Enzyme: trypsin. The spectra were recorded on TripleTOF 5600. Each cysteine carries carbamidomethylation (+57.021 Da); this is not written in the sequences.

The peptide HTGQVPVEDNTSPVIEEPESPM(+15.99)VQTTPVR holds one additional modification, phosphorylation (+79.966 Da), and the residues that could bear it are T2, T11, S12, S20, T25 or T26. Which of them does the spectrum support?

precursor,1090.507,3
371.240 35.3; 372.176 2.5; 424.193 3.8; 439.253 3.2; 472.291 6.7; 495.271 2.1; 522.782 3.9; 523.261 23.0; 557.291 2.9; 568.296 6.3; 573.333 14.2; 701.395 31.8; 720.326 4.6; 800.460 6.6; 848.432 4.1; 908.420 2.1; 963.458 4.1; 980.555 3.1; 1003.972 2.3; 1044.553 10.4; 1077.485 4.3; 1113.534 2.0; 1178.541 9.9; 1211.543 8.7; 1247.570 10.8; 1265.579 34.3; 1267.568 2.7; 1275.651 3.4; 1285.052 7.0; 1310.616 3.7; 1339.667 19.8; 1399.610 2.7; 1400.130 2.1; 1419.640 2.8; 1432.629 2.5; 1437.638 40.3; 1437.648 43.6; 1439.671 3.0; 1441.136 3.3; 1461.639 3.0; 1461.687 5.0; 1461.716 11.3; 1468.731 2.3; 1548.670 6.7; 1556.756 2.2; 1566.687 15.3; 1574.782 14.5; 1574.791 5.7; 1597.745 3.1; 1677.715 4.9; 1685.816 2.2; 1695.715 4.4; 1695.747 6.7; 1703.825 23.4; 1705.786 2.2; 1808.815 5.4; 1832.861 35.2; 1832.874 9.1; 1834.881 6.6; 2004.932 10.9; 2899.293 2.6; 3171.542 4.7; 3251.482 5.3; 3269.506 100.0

The site turns out to be S20: HTGQVPVEDNTSPVIEEPES(+79.97)PM(+15.99)VQTTPVR. y5 at 573.333, y6 at 701.395 and y9 at 1044.553 will fit S20 but will not fit T25. y5 at 573.333, y6 at 701.395 and y9 at 1044.553 can be matched with the modification on S20, but not with it on T26. A modification at S20 accounts for b12 at 1265.579, y12 at 1437.648 and b17 at 1832.861, whereas one at S12 does not.

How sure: 99%
What each peak is:
371.240,y3
372.176,int(IEE)
424.193,b4
439.253,int(PVIE)
472.291,y4
522.782,y9(2+)
523.261,b5
557.291,y10-98(2+)
568.296,int(PVIEE)
573.333,y5
701.395,y6
800.460,y7
848.432,b8
908.420,b17-17(2+)
963.458,b9
980.555,y9-64
1044.553,y9
1077.485,b10
1178.541,b11
1211.543,y10
1247.570,b12-18
1265.579,b12
1267.568,y22-17(2+)
1285.052,b23(2+)
1339.667,y12-98
1399.610,b25(2+)
1419.640,y12-18
1437.648,y12
1441.136,b26-18(2+)
1461.687,b14
1468.731,y13-98
1548.670,y13-18
1556.756,b15-18
1566.687,y13
1574.782,b15
1597.745,y14-98
1677.715,y14-18
1685.816,b16-18
1695.715,y14
1703.825,b16
1808.815,y15
1832.861,b17
2004.932,y17
2899.293,b26
3269.506,precursor